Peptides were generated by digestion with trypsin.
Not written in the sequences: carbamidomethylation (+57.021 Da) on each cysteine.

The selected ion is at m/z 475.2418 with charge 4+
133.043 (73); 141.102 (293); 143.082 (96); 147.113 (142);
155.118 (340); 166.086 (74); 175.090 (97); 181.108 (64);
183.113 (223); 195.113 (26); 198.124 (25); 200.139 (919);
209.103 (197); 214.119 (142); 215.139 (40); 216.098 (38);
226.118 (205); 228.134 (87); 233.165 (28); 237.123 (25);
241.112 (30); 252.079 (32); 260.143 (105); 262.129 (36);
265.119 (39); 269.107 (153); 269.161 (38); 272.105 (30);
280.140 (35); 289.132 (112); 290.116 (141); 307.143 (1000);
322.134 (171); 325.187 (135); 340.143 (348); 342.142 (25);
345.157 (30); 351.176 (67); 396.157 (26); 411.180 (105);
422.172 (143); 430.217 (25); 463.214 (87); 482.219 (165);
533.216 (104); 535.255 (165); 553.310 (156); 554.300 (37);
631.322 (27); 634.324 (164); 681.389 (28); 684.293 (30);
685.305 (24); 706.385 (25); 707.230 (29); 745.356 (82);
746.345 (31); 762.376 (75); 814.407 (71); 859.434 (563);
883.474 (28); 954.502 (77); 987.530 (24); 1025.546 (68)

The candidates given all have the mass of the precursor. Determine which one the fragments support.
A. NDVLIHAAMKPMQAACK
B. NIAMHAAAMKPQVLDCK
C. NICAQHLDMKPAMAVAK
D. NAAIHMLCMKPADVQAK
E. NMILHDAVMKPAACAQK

NIAMHAAAMKPQVLDCK, listed as B. Totals of matched b and y ions: 2 for A, 9 for B, 2 for C, 2 for D and 2 for E.

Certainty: 0.99
Peak annotations: 133.043 = Imm-C(cam), 143.082 = int. AA, 147.113 = y1, 181.108 = int. HA-CO, 198.124 = int. PQ-CO, 200.139 = a2, 209.103 = int. HA, 214.119 = int. AAA, 226.118 = int. PQ, 228.134 = b2, 241.112 = int. MH-CO, 260.143 = int. MK, 269.107 = int. MH, 280.140 = int. HAA, 289.132 = y2-H2O, 290.116 = y2-NH3, 307.143 = y2, 325.187 = int. PQV, 340.143 = int. AMH, 345.157 = int. AAAM, 351.176 = int. HAAA, 411.180 = int. AMHA, 422.172 = y3, 535.255 = y4, 634.324 = y5, 745.356 = y6-NH3, 762.376 = y6, 859.434 = y7, 987.530 = y8